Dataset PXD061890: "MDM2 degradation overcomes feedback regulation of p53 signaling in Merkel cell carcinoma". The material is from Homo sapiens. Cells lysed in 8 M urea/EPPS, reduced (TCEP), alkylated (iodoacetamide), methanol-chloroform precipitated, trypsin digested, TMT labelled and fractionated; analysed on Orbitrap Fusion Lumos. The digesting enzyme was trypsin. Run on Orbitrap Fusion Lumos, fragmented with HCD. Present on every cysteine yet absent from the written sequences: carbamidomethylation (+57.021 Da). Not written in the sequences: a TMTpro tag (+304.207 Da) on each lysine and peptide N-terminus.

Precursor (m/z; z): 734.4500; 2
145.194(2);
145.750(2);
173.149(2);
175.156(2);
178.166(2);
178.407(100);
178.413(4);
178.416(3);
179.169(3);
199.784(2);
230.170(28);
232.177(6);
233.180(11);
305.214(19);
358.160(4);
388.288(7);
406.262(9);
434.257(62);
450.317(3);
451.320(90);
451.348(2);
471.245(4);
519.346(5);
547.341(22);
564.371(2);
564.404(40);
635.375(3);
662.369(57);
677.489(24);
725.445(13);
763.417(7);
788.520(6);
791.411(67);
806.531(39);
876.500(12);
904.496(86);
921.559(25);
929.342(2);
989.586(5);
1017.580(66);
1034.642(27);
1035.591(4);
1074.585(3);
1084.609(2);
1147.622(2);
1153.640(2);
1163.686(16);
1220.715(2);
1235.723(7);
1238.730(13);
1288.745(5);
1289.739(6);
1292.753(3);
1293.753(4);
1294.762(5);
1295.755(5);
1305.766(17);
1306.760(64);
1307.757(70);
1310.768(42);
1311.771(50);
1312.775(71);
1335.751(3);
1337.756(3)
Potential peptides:
1. ELDELLK - 60%
2. EIDELIK - 35%
The sequence fits with Ile and with Leu.
Neutral mass: 1466.885 Da
Ions assigned, taking the likeliest candidate: 305.214 intact tag, 358.160 int LDE, 406.262 a1, 434.257 b1, 451.320 y1, 471.245 int LDEL, 519.346 a2, 547.341 b2, 564.404 y2, 662.369 b3, 677.489 y3, 725.445 precursor-H2O^2, 763.417 a4, 788.520 y4-H2O, 791.411 b4, 806.531 y4, 876.500 a5, 904.496 b5, 921.559 y5, 989.586 a6, 1017.580 b6, 1034.642 y6